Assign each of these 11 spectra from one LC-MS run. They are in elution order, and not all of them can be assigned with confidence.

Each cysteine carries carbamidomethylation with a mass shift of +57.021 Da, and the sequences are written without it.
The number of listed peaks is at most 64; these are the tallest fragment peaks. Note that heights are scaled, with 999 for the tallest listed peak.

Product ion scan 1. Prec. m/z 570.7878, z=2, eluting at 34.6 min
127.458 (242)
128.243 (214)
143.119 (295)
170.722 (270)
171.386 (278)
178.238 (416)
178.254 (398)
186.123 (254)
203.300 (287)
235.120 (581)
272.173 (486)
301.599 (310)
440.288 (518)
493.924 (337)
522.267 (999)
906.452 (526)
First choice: PHDSTYPPVK
Match probability: 0.90
Could also be: none found
Assigned peaks: 440.288 y4 | 906.452 y8 | 522.267 y9++ | 235.120 b2

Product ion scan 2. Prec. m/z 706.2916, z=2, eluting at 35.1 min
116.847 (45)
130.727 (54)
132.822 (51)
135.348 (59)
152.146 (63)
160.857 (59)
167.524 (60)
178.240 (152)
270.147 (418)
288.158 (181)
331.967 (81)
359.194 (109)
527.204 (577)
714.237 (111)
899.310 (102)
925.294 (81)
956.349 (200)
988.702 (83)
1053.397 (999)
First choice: SSLAPGGQCCSCK
Match probability: 0.90
Could also be: none found
Assigned peaks: 714.237 y5 | 899.310 y7 | 956.349 y8 | 1053.397 y9 | 527.204 y9++ | 288.158 b3 | 359.194 b4 | 270.147 b3-H2O

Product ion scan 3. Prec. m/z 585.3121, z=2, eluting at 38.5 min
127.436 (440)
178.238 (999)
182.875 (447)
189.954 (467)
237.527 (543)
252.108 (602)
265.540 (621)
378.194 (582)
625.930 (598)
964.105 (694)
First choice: HNHALEAHLK
Match probability: 0.60
Could also be: none found
Assigned peaks: 252.108 b2

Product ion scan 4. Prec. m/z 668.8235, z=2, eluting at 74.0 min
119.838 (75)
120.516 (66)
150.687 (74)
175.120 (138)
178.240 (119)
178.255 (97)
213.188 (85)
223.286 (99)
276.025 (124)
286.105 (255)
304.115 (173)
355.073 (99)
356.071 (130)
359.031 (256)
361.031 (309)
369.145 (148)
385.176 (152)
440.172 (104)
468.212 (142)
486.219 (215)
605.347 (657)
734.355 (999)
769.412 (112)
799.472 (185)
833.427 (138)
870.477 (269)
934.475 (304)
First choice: SDTVTVPSVEM[Oxidation]R
Match probability: 0.90
Could also be: none found
Assigned peaks: 175.120 y1 | 734.355 y6 | 833.427 y7 | 934.475 y8 | 304.115 b3 | 870.477 y8-CH4SO | 286.105 b3-H2O | 385.176 b4-H2O | 486.219 b5-H2O

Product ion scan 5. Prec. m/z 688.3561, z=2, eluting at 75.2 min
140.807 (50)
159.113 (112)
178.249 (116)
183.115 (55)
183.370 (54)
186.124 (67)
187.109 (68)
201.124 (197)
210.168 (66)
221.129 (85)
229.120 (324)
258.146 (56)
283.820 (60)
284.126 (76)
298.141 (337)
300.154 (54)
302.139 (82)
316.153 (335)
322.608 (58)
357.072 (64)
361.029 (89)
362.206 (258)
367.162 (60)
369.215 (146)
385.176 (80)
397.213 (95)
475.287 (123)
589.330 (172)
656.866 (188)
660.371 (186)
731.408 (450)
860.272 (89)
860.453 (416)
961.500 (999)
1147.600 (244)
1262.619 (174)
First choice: IDSVTEAANLSQK
Match probability: 0.99
Could also be: none found
Assigned peaks: 362.206 y3 | 475.287 y4 | 589.330 y5 | 660.371 y6 | 731.408 y7 | 860.453 y8 | 961.500 y9 | 1147.600 y11 | 1262.619 y12 | 229.120 b2 | 316.153 b3 | 258.146 y2-NH3 | 298.141 b3-H2O | 397.213 b4-H2O | 201.124 a2 | 159.113 int. SV-CO | 187.109 int. SV

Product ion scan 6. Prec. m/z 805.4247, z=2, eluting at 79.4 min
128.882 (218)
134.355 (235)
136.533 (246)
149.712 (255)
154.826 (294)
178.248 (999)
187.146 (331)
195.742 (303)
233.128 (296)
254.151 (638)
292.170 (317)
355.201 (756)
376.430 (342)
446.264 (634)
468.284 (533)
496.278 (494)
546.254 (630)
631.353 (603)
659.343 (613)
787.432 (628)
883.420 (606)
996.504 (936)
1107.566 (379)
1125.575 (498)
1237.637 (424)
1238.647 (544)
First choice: ISATLQLDNTDYKK
Match probability: 0.60
Could also be: none found
Assigned peaks: 883.420 y7 | 996.504 y8 | 1237.637 y10 | 254.151 b3-H2O | 355.201 b4-H2O | 468.284 b5-H2O | 1238.647 y10 13C

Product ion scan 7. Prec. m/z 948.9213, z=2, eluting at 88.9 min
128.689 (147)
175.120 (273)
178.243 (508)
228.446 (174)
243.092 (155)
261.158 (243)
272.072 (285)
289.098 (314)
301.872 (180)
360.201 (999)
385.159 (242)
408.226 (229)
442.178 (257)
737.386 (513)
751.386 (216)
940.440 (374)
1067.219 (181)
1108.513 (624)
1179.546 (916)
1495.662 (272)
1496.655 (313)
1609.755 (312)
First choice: QCIGCVAGGQDLYDGQR
Match probability: 0.90
Could also be: none found
Assigned peaks: 175.120 y1 | 360.201 y3 | 751.386 y6 | 1108.513 y10 | 1179.546 y11 | 1495.662 y14 | 289.098 b2 | 272.072 b2-NH3 | 385.159 b3-NH3 | 442.178 b4-NH3 | 1496.655 y14 13C

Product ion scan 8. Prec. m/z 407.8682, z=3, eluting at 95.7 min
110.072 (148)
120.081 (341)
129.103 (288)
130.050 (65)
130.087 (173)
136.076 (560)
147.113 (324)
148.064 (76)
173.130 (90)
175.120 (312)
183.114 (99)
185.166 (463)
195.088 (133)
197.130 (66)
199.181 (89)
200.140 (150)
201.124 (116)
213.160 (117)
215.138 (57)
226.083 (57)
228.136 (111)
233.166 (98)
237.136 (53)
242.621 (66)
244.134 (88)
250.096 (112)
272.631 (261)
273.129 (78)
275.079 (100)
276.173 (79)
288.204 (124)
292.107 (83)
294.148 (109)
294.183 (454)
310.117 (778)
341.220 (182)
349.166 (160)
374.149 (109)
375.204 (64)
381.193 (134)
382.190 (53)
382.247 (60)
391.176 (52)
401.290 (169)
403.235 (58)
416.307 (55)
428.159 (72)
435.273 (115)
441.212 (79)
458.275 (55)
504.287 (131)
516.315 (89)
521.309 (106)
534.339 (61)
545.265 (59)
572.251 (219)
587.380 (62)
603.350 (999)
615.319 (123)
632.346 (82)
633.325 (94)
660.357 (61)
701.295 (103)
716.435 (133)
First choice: DGHVYENLFK
Match probability: 0.99
Could also be: none found
Assigned peaks: 147.113 y1 | 294.183 y2 | 521.309 y4 | 310.117 b3 | 572.251 b5 | 701.295 b6 | 129.103 y1-H2O | 130.087 y1-NH3 | 276.173 y2-H2O | 504.287 y4-NH3 | 632.346 y5-H2O | 633.325 y5-NH3 | 292.107 b3-H2O | 391.176 b4-H2O | 375.204 int. NLF | 110.072 imm(H) | 120.081 imm(F) | 136.076 imm(Y)
Another precursor seems to contribute: VLSILDR/2 at m/z 408.25, with 175.120 y1 | 213.160 b2 | 403.235 y3 | 516.315 y4 | 603.350 y5 | 716.435 y6

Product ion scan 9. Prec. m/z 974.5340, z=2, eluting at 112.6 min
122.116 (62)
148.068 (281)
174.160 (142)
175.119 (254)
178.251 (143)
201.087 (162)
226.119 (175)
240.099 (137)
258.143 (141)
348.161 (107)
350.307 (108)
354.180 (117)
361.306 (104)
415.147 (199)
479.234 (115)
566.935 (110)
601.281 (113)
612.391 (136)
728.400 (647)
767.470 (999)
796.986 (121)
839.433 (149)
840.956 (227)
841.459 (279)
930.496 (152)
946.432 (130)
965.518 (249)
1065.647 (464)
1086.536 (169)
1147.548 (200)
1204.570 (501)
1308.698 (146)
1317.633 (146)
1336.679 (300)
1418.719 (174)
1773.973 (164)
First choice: [Gln->pyro-Glu]-QSTDVVNRPISGVPGAIVR
Match probability: 0.60
Could also be: none found
Assigned peaks: 175.119 y1 | 612.391 y6 | 1065.647 y11 | 767.470 y15++ | 415.147 b4 | 1336.679 b13 | 1773.973 b18 | 1308.698 a13 | 965.518 precursor-H2O++ | 226.119 int. PGA

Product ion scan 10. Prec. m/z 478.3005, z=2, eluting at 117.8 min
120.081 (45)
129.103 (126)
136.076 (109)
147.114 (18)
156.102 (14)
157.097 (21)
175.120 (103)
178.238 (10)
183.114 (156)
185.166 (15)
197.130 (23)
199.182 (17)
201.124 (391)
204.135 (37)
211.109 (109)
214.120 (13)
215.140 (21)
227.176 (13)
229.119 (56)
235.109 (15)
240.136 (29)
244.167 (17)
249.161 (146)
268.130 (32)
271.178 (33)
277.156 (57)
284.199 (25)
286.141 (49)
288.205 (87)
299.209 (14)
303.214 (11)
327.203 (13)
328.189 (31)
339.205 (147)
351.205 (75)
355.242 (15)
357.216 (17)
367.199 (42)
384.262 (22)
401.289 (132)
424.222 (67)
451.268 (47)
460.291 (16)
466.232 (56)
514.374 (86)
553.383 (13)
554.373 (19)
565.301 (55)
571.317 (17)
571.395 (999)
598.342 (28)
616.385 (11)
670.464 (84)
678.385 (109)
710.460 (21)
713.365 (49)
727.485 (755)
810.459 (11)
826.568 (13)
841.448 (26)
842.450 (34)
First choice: EVGVGLLLR
Match probability: 0.99
Could also be: none found
Assigned peaks: 175.120 y1 | 288.205 y2 | 401.289 y3 | 514.374 y4 | 571.395 y5 | 670.464 y6 | 727.485 y7 | 229.119 b2 | 286.141 b3 | 271.178 y2-NH3 | 384.262 y3-NH3 | 554.373 y5-NH3 | 710.460 y7-NH3 | 211.109 b2-H2O | 268.130 b3-H2O | 367.199 b4-H2O | 424.222 b5-H2O | 201.124 a2 | 129.103 int. VG-CO | 157.097 int. VG | 199.182 int. LL-CO | 214.120 int. GVG | 227.176 int. LL | 284.199 int. GLL | 327.203 int. GVGL

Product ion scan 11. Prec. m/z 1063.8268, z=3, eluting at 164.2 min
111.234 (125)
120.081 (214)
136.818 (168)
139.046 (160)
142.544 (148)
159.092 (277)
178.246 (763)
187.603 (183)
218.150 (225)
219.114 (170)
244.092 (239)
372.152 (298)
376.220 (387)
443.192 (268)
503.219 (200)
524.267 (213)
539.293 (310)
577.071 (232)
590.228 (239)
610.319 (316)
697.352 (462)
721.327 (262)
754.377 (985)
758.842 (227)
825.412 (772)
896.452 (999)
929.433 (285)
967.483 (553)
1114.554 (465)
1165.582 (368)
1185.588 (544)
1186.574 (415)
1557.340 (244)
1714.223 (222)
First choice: NEQAM[Oxidation]YGPFFGSLGVTSAMAFAAAGSAYGTAK
Match probability: 0.75
Could also be: NEQAMYGPFFGSLGVTSAM[Oxidation]AFAAAGSAYGTAK, probability 0.15
Too few site-determining ions to place the modification firmly.
Assigned peaks for the first candidate: 218.150 y2 | 376.220 y4 | 539.293 y5 | 610.319 y6 | 697.352 y7 | 754.377 y8 | 825.412 y9 | 896.452 y10 | 967.483 y11 | 1114.554 y12 | 1185.588 y13 | 244.092 b2 | 372.152 b3 | 443.192 b4 | 590.228 b5 | 219.114 int. AF | 120.081 imm(F)

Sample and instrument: The sample comes from Caenorhabditis elegans. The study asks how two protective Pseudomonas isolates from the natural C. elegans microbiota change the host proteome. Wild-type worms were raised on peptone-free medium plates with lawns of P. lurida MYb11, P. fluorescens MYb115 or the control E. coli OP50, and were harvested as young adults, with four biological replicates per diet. Conditions of this sample: material: whole body; genotype: wild type; treatment: Pseudomonas lurida MYb11; time: 12 h post L4 (young adult); medium: peptone-free medium plates. The peptides result from digestion with trypsin. The measurements used Orbitrap Fusion Lumos as the mass spectrometer and HCD for fragmentation.